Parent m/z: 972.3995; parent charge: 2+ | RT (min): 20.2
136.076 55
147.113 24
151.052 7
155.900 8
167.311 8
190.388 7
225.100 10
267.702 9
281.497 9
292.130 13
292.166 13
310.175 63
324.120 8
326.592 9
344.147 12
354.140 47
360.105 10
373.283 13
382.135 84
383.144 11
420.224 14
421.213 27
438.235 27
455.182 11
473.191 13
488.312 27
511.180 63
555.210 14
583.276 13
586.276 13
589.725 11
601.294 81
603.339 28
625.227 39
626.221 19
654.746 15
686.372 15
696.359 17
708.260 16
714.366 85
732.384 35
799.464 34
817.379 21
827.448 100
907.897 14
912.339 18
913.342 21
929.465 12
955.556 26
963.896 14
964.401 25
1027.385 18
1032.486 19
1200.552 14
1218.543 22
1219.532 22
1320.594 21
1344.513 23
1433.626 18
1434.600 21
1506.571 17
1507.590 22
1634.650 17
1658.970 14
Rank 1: [+42.0106]-SDHENTGENTSEYQYK (confident)
PTMs: acetylation on the N-terminus
Molecular formula: C80H114N22O35
Theoretical neutral mass: 1942.7817 Da
Order not shown by the fragments: D2-H3, G7-E8, N9-T10, S11-E12
Annotated peaks: b3 382.135, y4 601.294, b4 511.180, y2 310.175, imm(Y) 136.076, a3 354.140, b5 625.227, y3-NH3 421.213, y3 438.235, p-NH3++ 13C 964.401, y1 147.113, y10 1218.543, y6 817.379, y8 1032.486, y12 1433.626, b8 912.339, b14 1634.650, b13 1506.571, b6-H2O 708.260, y15++ 907.897, y3-H2O 420.224, b10-H2O++ 555.210, p-NH3++ 963.896, internal YQ 292.130, y2-H2O 292.166

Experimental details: Proteins were digested with trypsin. Precursor fragmentation: HCD.